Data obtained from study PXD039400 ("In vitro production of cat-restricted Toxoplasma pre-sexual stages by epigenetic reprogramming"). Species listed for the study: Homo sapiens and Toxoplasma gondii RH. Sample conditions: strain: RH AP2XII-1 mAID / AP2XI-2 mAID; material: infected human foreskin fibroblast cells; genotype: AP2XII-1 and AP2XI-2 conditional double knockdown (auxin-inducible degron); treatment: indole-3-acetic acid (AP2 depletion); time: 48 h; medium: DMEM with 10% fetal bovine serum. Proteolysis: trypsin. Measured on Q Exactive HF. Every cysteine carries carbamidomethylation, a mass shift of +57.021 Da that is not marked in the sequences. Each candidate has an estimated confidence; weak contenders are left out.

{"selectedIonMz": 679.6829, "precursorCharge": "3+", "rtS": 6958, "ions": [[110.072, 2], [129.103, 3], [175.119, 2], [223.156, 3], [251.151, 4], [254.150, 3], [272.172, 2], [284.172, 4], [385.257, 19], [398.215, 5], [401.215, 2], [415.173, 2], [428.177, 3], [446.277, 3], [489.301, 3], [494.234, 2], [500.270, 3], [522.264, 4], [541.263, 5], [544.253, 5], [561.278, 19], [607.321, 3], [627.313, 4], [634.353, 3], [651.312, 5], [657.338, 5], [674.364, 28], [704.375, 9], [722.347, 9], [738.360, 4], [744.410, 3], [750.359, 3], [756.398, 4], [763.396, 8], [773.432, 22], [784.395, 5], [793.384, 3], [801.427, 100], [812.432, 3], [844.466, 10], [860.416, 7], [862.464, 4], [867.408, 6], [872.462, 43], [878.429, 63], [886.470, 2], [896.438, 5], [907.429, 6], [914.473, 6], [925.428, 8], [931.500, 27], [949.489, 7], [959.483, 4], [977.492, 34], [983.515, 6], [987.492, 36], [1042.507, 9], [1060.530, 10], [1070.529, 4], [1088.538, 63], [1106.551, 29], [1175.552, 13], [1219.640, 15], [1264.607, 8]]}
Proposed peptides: {"KFGLTSEDVESAVIYNHK": "firm"}
Modified residues: none
Chemical formula: C91H141N23O30
Cleavages seen: 12 of 17
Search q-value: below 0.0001
Protein match: Uncharacterized protein (BN1205_030370, B9PZT0)
Protein positions: 198-215
Species: Toxoplasma gondii
Measured neutral mass: 2036.027 Da
Matched peaks: 284.172 = y2 +HK, 398.215 = y3 +N, 561.278 = y4 +Y, 674.364 = y5 +I, 773.432 = y6 +V, 844.466 = y7 +A, 931.500 = y8 +S, 1060.530 = y9 +E, 446.277 = b4, 634.353 = b6 +TS, 763.396 = b7 +E, 878.429 = b8 +D, 977.492 = b9 +V, 1106.551 = b10 +E, 1264.607 = b12 +SA, 129.103 = y1-H2O, 544.253 = y4-NH3, 657.338 = y5-NH3, 756.398 = y6-NH3, 914.473 = y8-NH3, 522.264 = y9-NH3^2+, 860.416 = b8-H2O, 959.483 = b9-H2O, 1088.538 = b10-H2O, 1175.552 = b11-H2O, 415.173 = int YNH, 110.072 = imm H
Apparently also in the isolation window: HLQDLMEGLTAK/2 at m/z 678.35, with 251.151 = b2, 489.301 = y5, 494.234 = b4, 607.321 = b5, 738.360 = b6, 867.408 = b7